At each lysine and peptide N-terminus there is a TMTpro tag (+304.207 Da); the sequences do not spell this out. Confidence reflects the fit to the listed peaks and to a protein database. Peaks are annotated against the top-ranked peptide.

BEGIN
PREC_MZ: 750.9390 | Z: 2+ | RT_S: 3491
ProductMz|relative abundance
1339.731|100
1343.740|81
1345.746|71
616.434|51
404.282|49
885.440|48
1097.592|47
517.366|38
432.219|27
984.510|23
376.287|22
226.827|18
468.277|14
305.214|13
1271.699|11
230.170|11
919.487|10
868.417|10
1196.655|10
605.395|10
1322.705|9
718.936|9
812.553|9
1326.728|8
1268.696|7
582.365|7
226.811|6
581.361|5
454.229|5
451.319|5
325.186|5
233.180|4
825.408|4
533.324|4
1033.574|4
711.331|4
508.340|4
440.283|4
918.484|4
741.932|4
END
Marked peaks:
305.21  intact tag
325.19  PVQ internal
376.29  a1
404.28  b1
432.22  y4
454.23  PVQE internal
517.37  b2
616.43  b3
741.93  prec-H2O++
812.55  b5
868.42  y8-NH3
885.44  y8
984.51  y9
1097.59  y10
Likeliest peptide: VIVPVQEGAER, 0.99
Elemental formula: C60[13C]7H114N16[15N]2O20; Calculated mass: 1499.8632 Da; Precursor mass error: +0.1 ppm; Share of listed intensity explained: 45%; Bond coverage: 5 of 10; Protein match: histidine kinase (ntrY, Q6MIW0); Protein's organism: Bdellovibrio bacteriovorus; Measured neutral mass: 1499.863 Da; Order taken from the database: P4-V5, Q6-E7, G8-R11

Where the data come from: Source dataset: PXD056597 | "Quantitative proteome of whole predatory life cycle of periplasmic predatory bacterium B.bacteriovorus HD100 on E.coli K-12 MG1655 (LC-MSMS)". The sample was taken from Bdellovibrio bacteriovorus HD100. The sample: strain: HD100 and K-12 MG1655; material: cell pellet; genotype: wild type; medium: Ca/HEPES buffer. Digestion: trypsin. Data acquired on Orbitrap Fusion Lumos.